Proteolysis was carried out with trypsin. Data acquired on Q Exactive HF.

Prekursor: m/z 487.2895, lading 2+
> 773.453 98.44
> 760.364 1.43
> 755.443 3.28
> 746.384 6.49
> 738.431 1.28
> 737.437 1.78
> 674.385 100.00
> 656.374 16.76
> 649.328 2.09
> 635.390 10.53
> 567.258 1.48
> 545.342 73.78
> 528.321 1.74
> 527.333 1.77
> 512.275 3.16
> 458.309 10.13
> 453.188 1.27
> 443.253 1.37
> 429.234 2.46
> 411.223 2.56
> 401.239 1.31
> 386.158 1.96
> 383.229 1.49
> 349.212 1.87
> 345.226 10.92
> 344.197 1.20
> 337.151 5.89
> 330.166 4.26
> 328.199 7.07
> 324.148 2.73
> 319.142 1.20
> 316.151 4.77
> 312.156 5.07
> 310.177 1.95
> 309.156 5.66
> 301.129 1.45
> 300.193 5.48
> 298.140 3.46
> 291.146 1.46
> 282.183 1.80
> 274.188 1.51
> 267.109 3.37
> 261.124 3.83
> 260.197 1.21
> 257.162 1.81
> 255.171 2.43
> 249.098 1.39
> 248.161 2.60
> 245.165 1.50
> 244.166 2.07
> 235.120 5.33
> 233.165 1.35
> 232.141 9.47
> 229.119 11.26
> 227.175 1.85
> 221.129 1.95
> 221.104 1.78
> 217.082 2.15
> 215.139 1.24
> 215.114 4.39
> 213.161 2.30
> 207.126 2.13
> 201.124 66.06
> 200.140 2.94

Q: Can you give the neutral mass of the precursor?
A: It comes to 972.564 Da, via (m/z − 1.00728) × 2.

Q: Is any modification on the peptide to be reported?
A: No modifications to list.

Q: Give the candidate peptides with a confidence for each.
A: SLVESLLGR, 0.99

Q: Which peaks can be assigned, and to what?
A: 201.124 (b2), 213.161 (int LV), 215.114 (y2-NH3), 217.082 (int ES), 227.175 (int LL), 229.119 (int VE), 232.141 (y2), 282.183 (b3-H2O), 298.140 (int VES-H2O), 300.193 (b3), 312.156 (int ESL-H2O), 316.151 (int VES), 328.199 (y3-NH3), 330.166 (int ESL), 345.226 (y3), 401.239 (a4), 411.223 (b4-H2O), 429.234 (b4), 443.253 (int ESLL), 458.309 (y4), 527.333 (y5-H2O), 528.321 (y5-NH3), 545.342 (y5), 656.374 (y6-H2O), 674.385 (y6), 755.443 (y7-H2O), 773.453 (y7)

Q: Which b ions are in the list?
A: b2, b3 and b4.

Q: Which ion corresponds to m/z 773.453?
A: mz=773.453; ion=y7; description=the last 7 residues (VESLLGR), charge 1+

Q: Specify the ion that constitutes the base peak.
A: Identity of m/z 674.385: y6 - the last 6 residues (ESLLGR), charge 1+.